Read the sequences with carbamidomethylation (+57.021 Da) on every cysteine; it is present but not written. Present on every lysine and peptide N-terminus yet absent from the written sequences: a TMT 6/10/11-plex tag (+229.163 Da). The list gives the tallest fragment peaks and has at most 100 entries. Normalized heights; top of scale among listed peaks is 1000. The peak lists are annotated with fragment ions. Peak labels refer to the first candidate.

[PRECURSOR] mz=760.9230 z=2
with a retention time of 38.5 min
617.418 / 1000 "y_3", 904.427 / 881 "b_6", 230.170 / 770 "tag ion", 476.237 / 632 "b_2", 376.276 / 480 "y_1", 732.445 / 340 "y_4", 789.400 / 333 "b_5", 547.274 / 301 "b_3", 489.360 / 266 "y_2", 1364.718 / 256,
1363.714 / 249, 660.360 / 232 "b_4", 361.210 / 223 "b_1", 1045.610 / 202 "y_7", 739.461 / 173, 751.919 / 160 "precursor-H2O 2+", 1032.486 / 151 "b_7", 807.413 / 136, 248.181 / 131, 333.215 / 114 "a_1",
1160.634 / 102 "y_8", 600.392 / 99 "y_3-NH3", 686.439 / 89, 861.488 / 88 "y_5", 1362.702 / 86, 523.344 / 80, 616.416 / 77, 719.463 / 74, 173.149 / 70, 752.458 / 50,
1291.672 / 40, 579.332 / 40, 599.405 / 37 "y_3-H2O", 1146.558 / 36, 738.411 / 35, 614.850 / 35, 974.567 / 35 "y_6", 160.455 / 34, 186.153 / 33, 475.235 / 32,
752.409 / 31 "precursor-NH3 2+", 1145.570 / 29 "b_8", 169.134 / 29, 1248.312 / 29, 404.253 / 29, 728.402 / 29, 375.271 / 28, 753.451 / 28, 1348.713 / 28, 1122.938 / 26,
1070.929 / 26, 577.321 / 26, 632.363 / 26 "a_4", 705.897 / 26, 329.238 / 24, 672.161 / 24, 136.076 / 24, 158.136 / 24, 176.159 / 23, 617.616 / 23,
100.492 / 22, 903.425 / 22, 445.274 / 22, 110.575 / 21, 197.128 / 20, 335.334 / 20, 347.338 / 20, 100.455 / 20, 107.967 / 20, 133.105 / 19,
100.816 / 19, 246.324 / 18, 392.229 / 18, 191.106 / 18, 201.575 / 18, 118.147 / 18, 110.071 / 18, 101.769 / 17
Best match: MDALEN[Deamidated]QLK
Confidence: 99%
Modifications: deamidation on N6 | Elemental formula: C60[13C]8H115N13[15N]2O21S | Mass error: -0.5 ppm | Matched intensity: 72% | Cleavages seen: 8 of 8 | Source protein: Tropomyosin (A4URH3)

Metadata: Biological source: Eriocheir sinensis. Recorded for this sample: material: androgenic gland. Proteins were subjected to digestion with trypsin. Spectra from Q Exactive HF, fragmentation method HCD.